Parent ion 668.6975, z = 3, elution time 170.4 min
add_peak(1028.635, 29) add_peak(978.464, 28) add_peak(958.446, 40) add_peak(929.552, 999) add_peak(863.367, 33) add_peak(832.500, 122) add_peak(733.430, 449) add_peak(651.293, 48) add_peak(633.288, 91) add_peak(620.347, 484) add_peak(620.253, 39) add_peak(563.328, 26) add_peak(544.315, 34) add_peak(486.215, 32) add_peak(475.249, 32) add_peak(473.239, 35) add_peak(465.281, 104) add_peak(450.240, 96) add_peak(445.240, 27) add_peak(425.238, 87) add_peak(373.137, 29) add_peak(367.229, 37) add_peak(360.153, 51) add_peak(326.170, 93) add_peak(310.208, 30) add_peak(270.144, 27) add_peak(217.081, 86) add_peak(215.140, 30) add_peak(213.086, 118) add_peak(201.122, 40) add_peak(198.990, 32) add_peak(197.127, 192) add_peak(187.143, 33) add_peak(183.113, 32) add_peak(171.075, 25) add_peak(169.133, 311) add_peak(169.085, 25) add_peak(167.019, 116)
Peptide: TDSSIFPDLVPVLGIFQR
Probability: 0.99
Other contenders: n/a
Calculated mass: 2003.0728 Da; Precursor error: -1.1 ppm; Share of listed intensity explained: 88%; Cleavages seen: 9 of 17; From protein: Importin alpha re-exporter (CSE1, P33307); Organism: Saccharomyces cerevisiae; Neutral mass: 2003.071 Da; Order not fixed by the main ion series: T1-D2, S3-F6, P7-D8, L9-V10, F16-R18
Ions assigned:
add_peak(1028.635, 29) [?] add_peak(978.464, 28) [?] add_peak(958.446, 40) [b9-H2O] add_peak(929.552, 999) [y8] add_peak(863.367, 33) [b8] add_peak(832.500, 122) [y7] add_peak(733.430, 449) [y6] add_peak(651.293, 48) [b6] add_peak(633.288, 91) [b6-H2O] add_peak(620.347, 484) [y5] add_peak(620.253, 39) [?] add_peak(563.328, 26) [y4] add_peak(544.315, 34) [?] add_peak(486.215, 32) [b5-H2O] add_peak(475.249, 32) [?] add_peak(473.239, 35) [internal IFPD] add_peak(465.281, 104) [y8 2+] add_peak(450.240, 96) [y3] add_peak(445.240, 27) [internal SIFP] add_peak(425.238, 87) [internal PDLV] add_peak(373.137, 29) [b4-H2O] add_peak(367.229, 37) [internal PVLG] add_peak(360.153, 51) [internal FPD] add_peak(326.170, 93) [internal PDL] add_peak(310.208, 30) [?] add_peak(270.144, 27) [?] add_peak(217.081, 86) [b2] add_peak(215.140, 30) [?] add_peak(213.086, 118) [internal PD] add_peak(201.122, 40) [internal SI] add_peak(198.990, 32) [?] add_peak(197.127, 192) [internal VP] add_peak(187.143, 33) [?] add_peak(183.113, 32) [internal SI-H2O] add_peak(171.075, 25) [?] add_peak(169.133, 311) [internal VP-CO] add_peak(169.085, 25) [?] add_peak(167.019, 116) [?]

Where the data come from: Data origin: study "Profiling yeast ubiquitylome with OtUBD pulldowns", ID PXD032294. Organism(s): Saccharomyces cerevisiae. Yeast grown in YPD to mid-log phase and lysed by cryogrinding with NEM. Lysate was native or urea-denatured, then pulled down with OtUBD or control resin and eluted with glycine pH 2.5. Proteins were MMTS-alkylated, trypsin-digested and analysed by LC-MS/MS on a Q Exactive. Experimental condition: material: whole cell lysate, affinity pulldown eluate; medium: YPD; time: mid-exponential phase. Protease for the digest: trypsin. Acquisition was done on Q Exactive.